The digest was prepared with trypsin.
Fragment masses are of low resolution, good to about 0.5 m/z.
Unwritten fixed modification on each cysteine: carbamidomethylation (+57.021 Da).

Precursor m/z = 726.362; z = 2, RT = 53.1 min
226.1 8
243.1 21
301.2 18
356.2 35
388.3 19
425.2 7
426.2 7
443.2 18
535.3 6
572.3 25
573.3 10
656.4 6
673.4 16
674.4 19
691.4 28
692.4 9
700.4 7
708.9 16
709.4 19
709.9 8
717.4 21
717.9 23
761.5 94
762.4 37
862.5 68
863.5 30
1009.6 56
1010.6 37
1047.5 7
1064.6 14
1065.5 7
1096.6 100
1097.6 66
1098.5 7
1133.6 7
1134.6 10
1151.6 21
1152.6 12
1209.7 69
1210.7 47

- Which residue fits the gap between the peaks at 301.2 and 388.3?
  The gap equals 87.1 and corresponds to serine (S), which has a residue mass of 87.0.

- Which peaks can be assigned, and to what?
  1096.6 y10
761.5 y7
1209.7 y11
862.5 y8
1097.6 y10 M+1
1009.6 y9
1210.7 y11 M+1
762.4 y7 M+1
1010.6 y9 M+1
356.2 b3
863.5 y8 M+1
691.4 b6
572.3 b5-H2O
717.4 parent-H2O^2
243.1 b2
1151.6 b10
674.4 b6-NH3
388.3 y4
301.2 y3
443.2 b4
673.4 b6-H2O
1064.6 b9
1152.6 b10 M+1
1134.6 b10-NH3
692.4 b6 M+1
226.1 b2-NH3
1065.5 b9 M+1
425.2 b4-H2O
1133.6 b10-H2O
1047.5 b9-NH3
535.3 y5

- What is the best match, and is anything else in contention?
  NQLSFTPEFSPGK
How sure: very strong

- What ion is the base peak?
  The ion observed at m/z 1096.6 is y10. It represents the last 10 residues (SFTPEFSPGK), charge 1+.

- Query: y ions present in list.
  y3, y4, y5, y7, y8, y9, y10 and y11.

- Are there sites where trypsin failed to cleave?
  Zero.